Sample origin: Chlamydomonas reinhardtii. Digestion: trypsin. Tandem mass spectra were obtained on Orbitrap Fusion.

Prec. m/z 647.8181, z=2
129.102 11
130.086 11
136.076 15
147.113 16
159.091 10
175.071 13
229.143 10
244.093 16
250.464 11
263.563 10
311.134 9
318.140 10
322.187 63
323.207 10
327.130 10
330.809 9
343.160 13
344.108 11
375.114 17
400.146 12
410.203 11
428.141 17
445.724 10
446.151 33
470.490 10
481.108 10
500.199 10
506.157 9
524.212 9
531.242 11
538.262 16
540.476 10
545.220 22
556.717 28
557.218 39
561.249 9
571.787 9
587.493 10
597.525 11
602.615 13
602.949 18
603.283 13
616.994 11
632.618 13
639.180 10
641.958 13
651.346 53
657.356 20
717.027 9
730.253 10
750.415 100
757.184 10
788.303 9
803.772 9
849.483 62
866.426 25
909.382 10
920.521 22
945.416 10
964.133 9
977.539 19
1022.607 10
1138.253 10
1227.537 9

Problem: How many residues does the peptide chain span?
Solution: The peptide is 12 residues long.

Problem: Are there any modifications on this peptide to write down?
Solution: No modification to report.

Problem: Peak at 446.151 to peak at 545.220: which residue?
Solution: They sit 99.069 apart, and that matches valine (V) (residue mass 99.068).

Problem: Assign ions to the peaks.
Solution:
175.071,a2
244.093,internal-DGA
322.187,y2
343.160,internal-DGAV
375.114,b4
428.141,b5-H2O
446.151,b5
538.262,y4
545.220,b6
651.346,y5
750.415,y6
849.483,y7
920.521,y8
977.539,y9

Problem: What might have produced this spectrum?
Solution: DSDGAVVLTDFR [0.99]

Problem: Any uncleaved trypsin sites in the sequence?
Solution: Zero.